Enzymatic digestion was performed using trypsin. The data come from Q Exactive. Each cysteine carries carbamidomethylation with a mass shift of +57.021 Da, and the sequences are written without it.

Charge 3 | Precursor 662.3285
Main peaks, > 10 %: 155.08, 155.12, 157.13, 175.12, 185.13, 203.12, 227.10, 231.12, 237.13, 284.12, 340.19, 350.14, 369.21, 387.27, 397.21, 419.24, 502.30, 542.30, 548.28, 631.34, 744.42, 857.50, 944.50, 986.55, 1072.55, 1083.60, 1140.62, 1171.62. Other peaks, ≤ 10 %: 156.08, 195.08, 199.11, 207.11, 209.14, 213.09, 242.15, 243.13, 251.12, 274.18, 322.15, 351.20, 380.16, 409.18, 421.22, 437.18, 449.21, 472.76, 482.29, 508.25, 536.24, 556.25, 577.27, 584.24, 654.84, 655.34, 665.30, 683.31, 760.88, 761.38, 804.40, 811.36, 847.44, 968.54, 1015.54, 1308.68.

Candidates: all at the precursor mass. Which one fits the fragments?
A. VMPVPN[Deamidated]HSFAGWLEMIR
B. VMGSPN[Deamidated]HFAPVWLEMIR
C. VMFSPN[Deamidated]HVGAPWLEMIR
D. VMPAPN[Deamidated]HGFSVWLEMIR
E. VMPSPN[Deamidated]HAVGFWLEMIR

Candidate C: VMFSPN[Deamidated]HVGAPWLEMIR.

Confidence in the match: 0.95
What each peak is: 175.12 y1; 419.24 y3; 548.28 y4; 847.44 y6; 944.50 y7; 472.76 y7++; 1015.54 y8; 1072.55 y9; 1171.62 y10; 1308.68 y11; 654.84 y11++; 760.88 y13++; 804.40 y14++; 231.12 b2; 203.12 a2; 350.14 internal PN[Deamidated]H; 409.18 internal N[Deamidated]HVG; 437.18 internal SPN[Deamidated]H; 449.21 internal PN[Deamidated]HV; 577.27 internal PN[Deamidated]HVGA; 761.38 y13++ iso1